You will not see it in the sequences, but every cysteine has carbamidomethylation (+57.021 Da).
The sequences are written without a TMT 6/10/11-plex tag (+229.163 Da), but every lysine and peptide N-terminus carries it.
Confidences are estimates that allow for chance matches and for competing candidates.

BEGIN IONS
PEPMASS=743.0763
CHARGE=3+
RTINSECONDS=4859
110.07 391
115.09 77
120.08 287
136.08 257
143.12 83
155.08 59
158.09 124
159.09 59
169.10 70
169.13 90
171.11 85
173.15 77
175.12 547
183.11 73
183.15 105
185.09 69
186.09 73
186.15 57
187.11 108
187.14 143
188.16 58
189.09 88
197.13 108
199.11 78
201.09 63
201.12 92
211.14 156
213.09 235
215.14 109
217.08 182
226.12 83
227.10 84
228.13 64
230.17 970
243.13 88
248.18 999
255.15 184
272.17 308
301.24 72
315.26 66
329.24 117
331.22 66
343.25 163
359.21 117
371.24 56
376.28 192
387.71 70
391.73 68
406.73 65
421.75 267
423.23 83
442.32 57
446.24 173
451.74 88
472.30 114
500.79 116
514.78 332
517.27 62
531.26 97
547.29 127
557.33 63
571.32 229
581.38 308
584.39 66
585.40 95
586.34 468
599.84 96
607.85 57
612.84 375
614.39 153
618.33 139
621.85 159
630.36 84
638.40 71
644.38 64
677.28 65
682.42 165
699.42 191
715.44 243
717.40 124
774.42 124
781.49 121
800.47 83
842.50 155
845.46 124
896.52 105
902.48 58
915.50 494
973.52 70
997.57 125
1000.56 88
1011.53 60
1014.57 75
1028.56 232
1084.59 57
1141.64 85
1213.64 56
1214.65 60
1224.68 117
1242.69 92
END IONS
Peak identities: 175.12 (y1) | 272.17 (y2) | 371.24 (y3) | 581.38 (y5) | 682.42 (y6) | 781.49 (y7) | 896.52 (y8) | 997.57 (y9) | 1213.64 (y11) | 359.21 (b1) | 472.30 (b2) | 586.34 (b3) | 699.42 (b4) | 800.47 (b5) | 915.50 (b6) | 1014.57 (b7) | 158.09 (y1-NH3) | 255.15 (y2-NH3) | 331.22 (a1) | 230.17 (intact tag) | 1214.65 (y11 isotope)
Proposed peptide: ELNLTDVSETDVTPLVPR
Confidence: 99%
Modified residues: only the fixed ones
Elemental formula: C94[13C]4H164N23[15N]O34
Calculated mass: 2226.1946 Da
Precursor mass error: +5.6 ppm
Intensity explained: 32%
Bonds covered: 15 of 17
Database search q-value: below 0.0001
Protein match: High light inducible protein (Synpcc7942_1270, Q31NR9)
Protein's organism: Synechococcus elongatus
Measured neutral mass: 2226.207 Da

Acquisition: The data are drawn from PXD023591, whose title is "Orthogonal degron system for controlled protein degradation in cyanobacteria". Species of origin: Synechococcus elongatus PCC 7942 = FACHB-805. Recorded for this sample: strain: PCC 7942; method: TMT labelling, nanoLC-MS/MS Q Exactive HF-X, HCD DDA; mixed conditions: uninduced, 2 h induced, 4 h induced degron system (3 replicates each). Digestion enzyme: trypsin.